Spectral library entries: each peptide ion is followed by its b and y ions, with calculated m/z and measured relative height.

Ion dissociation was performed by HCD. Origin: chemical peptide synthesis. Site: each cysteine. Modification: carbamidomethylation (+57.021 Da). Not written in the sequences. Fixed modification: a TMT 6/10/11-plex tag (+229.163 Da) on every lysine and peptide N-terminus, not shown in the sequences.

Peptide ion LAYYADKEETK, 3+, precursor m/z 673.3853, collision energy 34
343.254	35	b1+
376.276	12	y1+
414.291	24	b2+
477.323	14	y2+
546.837	100	y5++
577.355	12	b3+
604.350	7	y6++
606.366	8	y3+
639.869	8	y7++
642.374	5	b7++
706.895	7	b8++
721.401	10	y8++
735.409	5	y4+
740.418	5	b4+
771.416	6	b9++
802.932	12	y9++
811.455	3	b5+
821.940	2	b10++
838.451	21	y10++
926.482	17	b6+

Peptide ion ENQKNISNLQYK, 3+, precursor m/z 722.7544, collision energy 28
359.213	26	b1+
376.276	45	y1+
473.256	8	b2+
479.790	18	b4++
536.811	61	b5++
539.339	66	y2+
593.353	100	b6++
636.869	55	b7++
667.398	63	y3+
693.891	97	b8++
750.433	68	b9++
780.482	29	y4+
783.474	13	y9++
814.462	63	b10++
847.504	8	y10++
894.525	26	y5+
895.994	18	b11++
904.525	18	y11++
958.572	3	b4+
981.557	42	y6+
1094.641	11	y7+
1185.699	5	b6+
1208.684	5	y8+

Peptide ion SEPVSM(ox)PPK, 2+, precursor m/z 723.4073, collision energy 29
317.202	15	b1+
376.276	12	y1+
446.245	92	b2+
473.328	6	y2+
500.789	14	y7++
543.298	3	b3+
565.310	2	y8++
570.381	100	y3+
642.366	26	b4+
717.417	11	y4+
729.398	17	b5+
804.449	17	y5+
876.433	61	b6+
1000.570	57	y7+
1129.612	7	y8+

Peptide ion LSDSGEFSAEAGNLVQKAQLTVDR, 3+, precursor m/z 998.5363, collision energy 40
175.119	83	y1+
290.146	10	y2+
343.254	37	b1+
389.214	8	y3+
430.286	16	b2+
490.262	19	y4+
545.313	85	b3+
580.353	6	y8++
603.346	15	y5+
632.345	18	b4+
644.383	9	y9++
689.367	24	b5+
693.917	9	y10++
731.405	15	y6+
750.459	7	y11++
802.442	34	y7+
807.480	5	y12++
818.409	100	b6+
835.991	10	y13++
871.510	15	y14++
936.031	5	y15++
965.478	39	b7+
971.550	5	y16++
1015.066	5	y17++
1052.510	32	b8+
1088.600	7	y18++
1096.584	11	b17++
1123.547	23	b9+
1132.102	3	b18++
1159.700	18	y8+
1181.632	3	y20++
1196.131	5	b19++
1225.148	10	y21++
1252.589	29	b10+
1287.758	23	y9+
1303.197	2	b21++
1323.627	9	b11+
1326.177	4	y23++
1380.648	6	b12+
1386.827	18	y10+
1410.245	8	b23++
1494.691	12	b13+
1499.911	5	y11+
1607.775	4	b14+
1613.954	3	y12+
1670.975	9	y13+
1706.844	2	b15+
1742.012	7	y14+

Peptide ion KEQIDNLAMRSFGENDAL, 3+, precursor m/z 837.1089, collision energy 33
132.102	15	y1+
203.139	10	y2+
294.218	5	b1++
358.739	26	b2++
422.768	33	b3++
479.310	18	b4++
536.824	100	b5++
587.428	10	b1+
593.845	51	b6++
650.387	33	b7++
685.906	26	b8++
751.426	13	b9++
829.477	13	b10++
975.038	5	b13++
1039.559	10	b14++
1072.640	10	b5+
1096.580	10	b15++
1139.515	8	y10+
1154.094	28	b16++
1189.612	10	b17++
1210.552	15	y11+
1437.679	8	y13+